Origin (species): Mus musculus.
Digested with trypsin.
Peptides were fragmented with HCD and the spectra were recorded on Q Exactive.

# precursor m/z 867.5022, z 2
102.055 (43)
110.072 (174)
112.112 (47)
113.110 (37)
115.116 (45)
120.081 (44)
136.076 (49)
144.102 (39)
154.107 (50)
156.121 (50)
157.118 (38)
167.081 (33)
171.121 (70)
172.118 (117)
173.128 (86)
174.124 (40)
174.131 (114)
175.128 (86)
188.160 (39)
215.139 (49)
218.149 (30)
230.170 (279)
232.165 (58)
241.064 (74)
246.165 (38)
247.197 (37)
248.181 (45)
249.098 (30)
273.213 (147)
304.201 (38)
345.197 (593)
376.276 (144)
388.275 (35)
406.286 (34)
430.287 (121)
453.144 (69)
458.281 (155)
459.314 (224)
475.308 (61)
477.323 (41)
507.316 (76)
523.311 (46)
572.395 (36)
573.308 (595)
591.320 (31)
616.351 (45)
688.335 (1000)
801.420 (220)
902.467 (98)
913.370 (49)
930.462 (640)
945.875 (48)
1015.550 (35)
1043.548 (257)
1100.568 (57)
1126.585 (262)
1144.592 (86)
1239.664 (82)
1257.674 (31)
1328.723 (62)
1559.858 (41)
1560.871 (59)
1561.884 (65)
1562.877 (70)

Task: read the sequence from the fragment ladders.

The precursor has m/z 867.5022 and charge 2+, which gives a neutral mass of 1732.990 Da.

From the N-terminus, the b series, with one proton (1.007) as its origin:
b1 345.197: +344.190 = D with the terminal +229.16
b2 458.281: +113.084 = L/I
b3 573.308: +115.027 = D
b4 688.335: +115.027 = D
b5 801.420: +113.085 = L/I
b6 930.462: +129.042 = E
b7 1043.548: +113.086 = L/I
b8 1144.592: +101.044 = T
b9 1257.674: +113.082 = L/I
Delta mass, final b ion to full peptide (MH+ minus water): 458.31 = a gap, perhaps K(+229.16) + T

The steps fix (tmt)-DLDDLELTL<458.31>, where a mass stands for residues that they leave open. Mass does not tell L from I, so L stands for either.

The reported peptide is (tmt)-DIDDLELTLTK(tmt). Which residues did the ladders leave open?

The gap of 458.31 is TK(tmt), calculated 458.306.
Total: 1732.986 Da calculated, 1732.990 Da from the precursor.

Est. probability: 99%
Ion assignments: 102.055 -> imm E, 215.139 -> int(LT), 230.170 -> intact tag, 345.197 -> b1, 376.276 -> y1, 430.287 -> a2, 458.281 -> b2, 459.314 -> y2-H2O, 477.323 -> y2, 572.395 -> y3-H2O, 573.308 -> b3, 688.335 -> b4, 801.420 -> b5, 902.467 -> a6, 930.462 -> b6, 1015.550 -> a7, 1043.548 -> b7, 1126.585 -> b8-H2O, 1144.592 -> b8, 1239.664 -> b9-H2O, 1257.674 -> b9